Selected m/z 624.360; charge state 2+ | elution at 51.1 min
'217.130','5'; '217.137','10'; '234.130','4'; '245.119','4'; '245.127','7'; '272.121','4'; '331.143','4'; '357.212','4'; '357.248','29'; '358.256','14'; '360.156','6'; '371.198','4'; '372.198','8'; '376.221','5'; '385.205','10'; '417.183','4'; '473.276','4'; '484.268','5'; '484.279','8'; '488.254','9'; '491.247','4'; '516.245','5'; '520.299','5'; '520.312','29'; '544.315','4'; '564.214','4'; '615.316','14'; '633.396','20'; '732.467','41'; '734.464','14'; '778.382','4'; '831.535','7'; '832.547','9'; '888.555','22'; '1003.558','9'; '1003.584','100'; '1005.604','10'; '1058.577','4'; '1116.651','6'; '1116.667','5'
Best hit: MIDGVVIYPLK (high, 99%)
Molecular formula: C59H98N12O15S
Calculated mass: 1246.6995 Da
Explained intensity: 69%
Cleavages seen: 8 of 10
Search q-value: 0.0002
Species: Candidatus Lokiarchaeum
Residues whose order the peaks leave open: P9-K11
Peak assignments: 217.137 is a2; 357.248 is y3; 360.156 is b3; 376.221 is internal VIY; 385.205 is internal IDGV; 417.183 is b4; 473.276 is internal VIYP; 488.254 is a5; 516.245 is b5; 520.312 is y4; 615.316 is b6; 633.396 is y5; 732.467 is y6; 831.535 is y7; 888.555 is y8; 1003.584 is y9; 1116.667 is y10

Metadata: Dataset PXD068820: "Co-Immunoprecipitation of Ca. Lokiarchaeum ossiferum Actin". Sampled organism(s): Candidatus Lokiarchaeum ossiferum. Sample details: material: formaldehyde-crosslinked cell lysate; treatment: anti-Lokiactin antibody pull-down; extract: immunoprecipitation, on-bead digest. Enzymatic digestion was performed using trypsin. Note that the instrument was timsTOF HT.